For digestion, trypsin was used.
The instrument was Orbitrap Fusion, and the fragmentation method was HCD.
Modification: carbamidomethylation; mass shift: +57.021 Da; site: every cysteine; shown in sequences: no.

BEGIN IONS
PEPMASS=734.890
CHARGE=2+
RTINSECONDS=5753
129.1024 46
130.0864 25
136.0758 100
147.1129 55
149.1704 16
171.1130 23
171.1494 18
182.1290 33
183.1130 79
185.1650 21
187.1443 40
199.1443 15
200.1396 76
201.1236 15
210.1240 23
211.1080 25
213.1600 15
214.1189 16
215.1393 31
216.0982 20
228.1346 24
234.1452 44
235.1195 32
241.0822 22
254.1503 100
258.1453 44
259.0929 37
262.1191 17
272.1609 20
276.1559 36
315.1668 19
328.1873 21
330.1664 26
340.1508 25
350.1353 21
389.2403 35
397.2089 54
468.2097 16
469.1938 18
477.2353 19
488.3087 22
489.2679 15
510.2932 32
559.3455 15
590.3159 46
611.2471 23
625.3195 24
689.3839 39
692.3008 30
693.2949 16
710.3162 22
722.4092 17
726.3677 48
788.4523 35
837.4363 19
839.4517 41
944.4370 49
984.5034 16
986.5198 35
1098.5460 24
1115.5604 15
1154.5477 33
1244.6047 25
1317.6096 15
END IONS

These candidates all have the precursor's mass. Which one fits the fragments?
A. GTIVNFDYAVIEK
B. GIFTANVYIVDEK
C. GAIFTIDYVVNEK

A - GTIVNFDYAVIEK. A count of matched b and y ions gives 10 for A, 3 for B and 3 for C.

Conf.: almost certain, 98%
Peaks accounted for: 136.0758 Y immonium, 254.1503 b3-H2O, 147.1129 y1, 129.1024 y1-H2O, 258.1453 y2-H2O, 276.1559 y2, 389.2403 y3, 130.0864 y1-NH3, 1098.5460 y9, 488.3087 y4, 350.1353 DYA internal, 272.1609 b3, 837.4363 y7, 722.4092 y6, 984.5034 y8, 559.3455 y5
Likely also present: LTFTPHIDGGDYVVVTNVEK (3+, m/z 735.38): 215.1393 b2, 489.2679 y4, 590.3159 y5, 689.3839 y6, 788.4523 y7, 1154.5477 b11, 1317.6096 b12